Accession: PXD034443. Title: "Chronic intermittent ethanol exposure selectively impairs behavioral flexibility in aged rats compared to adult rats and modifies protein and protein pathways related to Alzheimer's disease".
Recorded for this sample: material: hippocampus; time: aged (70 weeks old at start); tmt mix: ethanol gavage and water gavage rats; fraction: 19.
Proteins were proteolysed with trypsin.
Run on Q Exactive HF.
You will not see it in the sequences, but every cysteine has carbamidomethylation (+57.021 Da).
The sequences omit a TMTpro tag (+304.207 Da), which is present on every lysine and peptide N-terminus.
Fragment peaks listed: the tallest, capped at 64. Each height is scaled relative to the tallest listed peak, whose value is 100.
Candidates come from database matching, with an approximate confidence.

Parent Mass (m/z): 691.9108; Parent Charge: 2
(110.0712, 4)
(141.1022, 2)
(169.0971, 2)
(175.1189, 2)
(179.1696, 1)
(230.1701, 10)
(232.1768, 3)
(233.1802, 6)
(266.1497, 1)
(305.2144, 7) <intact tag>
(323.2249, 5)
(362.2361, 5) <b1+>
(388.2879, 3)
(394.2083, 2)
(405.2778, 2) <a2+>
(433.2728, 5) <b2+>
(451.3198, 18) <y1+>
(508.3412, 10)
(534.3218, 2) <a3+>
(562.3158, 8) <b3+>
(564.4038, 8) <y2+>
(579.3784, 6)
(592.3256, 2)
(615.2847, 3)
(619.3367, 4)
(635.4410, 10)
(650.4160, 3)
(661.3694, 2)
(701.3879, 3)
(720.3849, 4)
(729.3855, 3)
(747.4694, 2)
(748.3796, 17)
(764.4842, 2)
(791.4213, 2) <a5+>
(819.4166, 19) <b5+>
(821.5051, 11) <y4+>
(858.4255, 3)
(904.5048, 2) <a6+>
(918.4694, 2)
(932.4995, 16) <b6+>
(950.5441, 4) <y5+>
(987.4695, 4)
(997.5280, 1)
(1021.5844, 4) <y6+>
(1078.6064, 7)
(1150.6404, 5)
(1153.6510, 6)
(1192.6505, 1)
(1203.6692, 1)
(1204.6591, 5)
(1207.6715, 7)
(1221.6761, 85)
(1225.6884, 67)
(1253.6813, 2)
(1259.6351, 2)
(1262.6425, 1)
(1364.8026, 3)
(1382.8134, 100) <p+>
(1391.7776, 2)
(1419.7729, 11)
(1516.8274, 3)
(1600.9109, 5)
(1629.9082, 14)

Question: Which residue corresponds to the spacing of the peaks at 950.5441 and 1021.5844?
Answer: The residue matching the gap of 71.0403 is alanine (A), residue mass 71.0371.

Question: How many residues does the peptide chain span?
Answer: Peptide length = 7 residues.

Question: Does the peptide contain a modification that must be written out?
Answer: No, there is none to report.

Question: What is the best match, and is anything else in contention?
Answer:
  GAEEQLK - probable, 95%

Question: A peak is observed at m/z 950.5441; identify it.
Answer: Identity of m/z 950.5441: y5+ - the last 5 residues (EEQLK), charge 1+.

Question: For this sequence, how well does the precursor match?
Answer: Taking 691.9104 as the calculated m/z, the error equals +0.6 ppm.

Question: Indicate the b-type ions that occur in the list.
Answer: b1, b2, b3, b5 and b6.